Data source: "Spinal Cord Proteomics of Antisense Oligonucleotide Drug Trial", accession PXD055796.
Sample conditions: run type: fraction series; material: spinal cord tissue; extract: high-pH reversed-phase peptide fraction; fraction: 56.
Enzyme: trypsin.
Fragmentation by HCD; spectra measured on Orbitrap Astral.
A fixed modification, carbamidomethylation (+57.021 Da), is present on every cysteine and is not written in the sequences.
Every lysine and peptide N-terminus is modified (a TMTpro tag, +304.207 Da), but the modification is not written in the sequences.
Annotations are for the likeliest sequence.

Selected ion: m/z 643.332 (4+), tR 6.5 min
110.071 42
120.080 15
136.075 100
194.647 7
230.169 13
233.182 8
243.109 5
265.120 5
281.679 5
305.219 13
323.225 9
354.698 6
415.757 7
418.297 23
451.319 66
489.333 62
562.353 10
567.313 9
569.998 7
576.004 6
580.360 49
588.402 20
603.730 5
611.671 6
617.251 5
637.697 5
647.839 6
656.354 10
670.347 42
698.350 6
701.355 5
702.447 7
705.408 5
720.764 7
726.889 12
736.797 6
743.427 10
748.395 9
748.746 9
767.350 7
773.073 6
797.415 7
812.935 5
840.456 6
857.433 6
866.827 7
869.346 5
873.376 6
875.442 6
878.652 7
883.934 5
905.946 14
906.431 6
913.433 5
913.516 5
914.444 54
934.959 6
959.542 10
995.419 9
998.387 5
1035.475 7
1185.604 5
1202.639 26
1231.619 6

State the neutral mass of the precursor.
Using (m/z − 1.00728) × 4, the mass is 2569.299 Da.

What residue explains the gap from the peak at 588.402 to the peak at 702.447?
That is a gap of 114.045, so it matches asparagine (N) (residue mass 114.043).

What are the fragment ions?
451.319 y1 +K
580.360 y2 +E
743.427 y3 +Y
1231.619 y7
418.297 b1 +L
489.333 b2 +A
588.402 b3 +V
702.447 b4 +N
959.542 b6 +QE
1202.639 b8 +NE
670.347 b9^2 +H
726.889 b10^2 +L
914.444 b13^2 +MED
562.353 y2-H2O
281.679 y2-H2O^2
1185.604 b8-NH3
857.433 prec^3
243.109 internal NQ
110.071 imm H
136.075 imm Y

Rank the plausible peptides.
LAVNQENEHLMEDYEK
Confidence: 99%
Could also be: none in contention